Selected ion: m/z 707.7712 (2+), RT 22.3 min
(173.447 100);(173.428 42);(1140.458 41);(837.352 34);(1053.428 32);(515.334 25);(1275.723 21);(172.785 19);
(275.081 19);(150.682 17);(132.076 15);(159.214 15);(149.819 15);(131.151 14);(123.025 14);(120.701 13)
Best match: NC[Carbamidomethyl]SSESENC[Carbamidomethyl]TAR
Chance of being right: 90%
Modified residues: carbamidomethylation on C2 and carbamidomethylation on C9; Chemical formula: C50H83N19O25S2; Theoretical neutral mass: 1413.5249 Da; Mass error: +2.1 ppm; Matched intensity: 29%; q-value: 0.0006; Neutral mass: 1413.528 Da
Peak annotations: 1140.46 (y10) | 837.35 (y7) | 1053.43 (y9) | 275.08 (b2)

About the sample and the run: Species sampled: Mus musculus. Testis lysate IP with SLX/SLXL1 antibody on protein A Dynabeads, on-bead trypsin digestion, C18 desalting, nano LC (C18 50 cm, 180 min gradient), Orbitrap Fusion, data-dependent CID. Conditions of this sample: material: testis lysate; treatment: SLX/SLXL1 antibody immunoprecipitation. Cleaved with trypsin. Method used for fragmentation: HCD.